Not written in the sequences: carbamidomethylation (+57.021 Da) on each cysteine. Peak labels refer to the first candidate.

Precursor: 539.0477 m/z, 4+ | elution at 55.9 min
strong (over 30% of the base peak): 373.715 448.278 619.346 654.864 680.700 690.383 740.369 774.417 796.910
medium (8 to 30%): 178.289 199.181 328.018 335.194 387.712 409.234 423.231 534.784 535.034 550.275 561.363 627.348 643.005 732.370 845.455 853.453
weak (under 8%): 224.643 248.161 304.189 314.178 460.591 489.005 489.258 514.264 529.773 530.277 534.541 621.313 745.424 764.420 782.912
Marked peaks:
248.161  y2 +TK
335.194  y3 +S
448.278  y4 +I
224.643  y4++
561.363  y5 +I
619.346  y10++
654.864  y11++ +A
690.383  y12++ +A
460.591  y12+++
643.005  y16+++
680.700  y17+++ +L
627.348  b5
314.178  b5++
774.417  b6 +F
387.712  b6++
845.455  b7 +A
423.231  b7++
740.369  b12++
796.910  b13++ +L
853.453  b14++ +I
199.181  a2
534.541  precursor-H2O++++
514.264  internal LRED
Suggested sequence: LLREDFAAYRDELIISTK
Confidence in the match: 0.99
Chemical formula: C97H157N25O30 | Calculated mass: 2152.1528 Da | Explained intensity: 75% | Bond coverage: 11 of 17 | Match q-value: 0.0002 | Protein: L-glyceraldehyde 3-phosphate reductase (gpr, Q8X529) | Location: 80-97 | Species: Escherichia coli

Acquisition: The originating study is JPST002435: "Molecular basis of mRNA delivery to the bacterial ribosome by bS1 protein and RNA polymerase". Biological source: Escherichia coli. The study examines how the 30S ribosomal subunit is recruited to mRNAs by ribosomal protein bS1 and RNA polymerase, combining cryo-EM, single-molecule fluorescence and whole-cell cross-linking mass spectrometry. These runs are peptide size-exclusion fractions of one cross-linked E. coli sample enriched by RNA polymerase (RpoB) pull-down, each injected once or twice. The sample: fraction: peptide SEC fraction 8. Digestion: trypsin. Fragmentation: HCD; instrument: Orbitrap Fusion Lumos.